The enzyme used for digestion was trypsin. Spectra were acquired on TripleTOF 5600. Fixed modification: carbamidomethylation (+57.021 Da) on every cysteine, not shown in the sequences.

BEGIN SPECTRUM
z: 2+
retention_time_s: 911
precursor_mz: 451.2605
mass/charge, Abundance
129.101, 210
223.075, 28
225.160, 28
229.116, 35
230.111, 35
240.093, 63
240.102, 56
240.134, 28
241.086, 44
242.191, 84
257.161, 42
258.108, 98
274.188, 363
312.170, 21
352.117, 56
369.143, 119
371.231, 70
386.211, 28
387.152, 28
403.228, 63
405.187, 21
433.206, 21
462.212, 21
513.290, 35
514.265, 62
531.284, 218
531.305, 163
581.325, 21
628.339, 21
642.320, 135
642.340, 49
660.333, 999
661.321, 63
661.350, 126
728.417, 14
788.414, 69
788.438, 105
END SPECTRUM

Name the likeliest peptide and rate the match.
* LKEQEVR (confident, 98%)

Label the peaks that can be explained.
225.160 b2-NH3+
242.191 b2+
257.161 y2-NH3+
258.108 internal-EQ
274.188 y2+
369.143 internal-EQE-H2O
371.231 b3+
386.211 y3-NH3+
387.152 internal-EQE
403.228 y3+
514.265 y4-NH3+
531.284 y4+
628.339 b5+
642.320 y5-H2O+
660.333 y5+
788.414 y6+

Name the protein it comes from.
NADH dehydrogenase [ubiquinone] 1 beta subcomplex subunit 5, mitochondrial (Ndufb5, Q9CQH3), residues 151 to 157.

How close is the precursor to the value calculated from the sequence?
Calculated m/z 451.2587 implies an error of +4.0 ppm.

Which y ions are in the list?
y2, y3, y4, y5 and y6.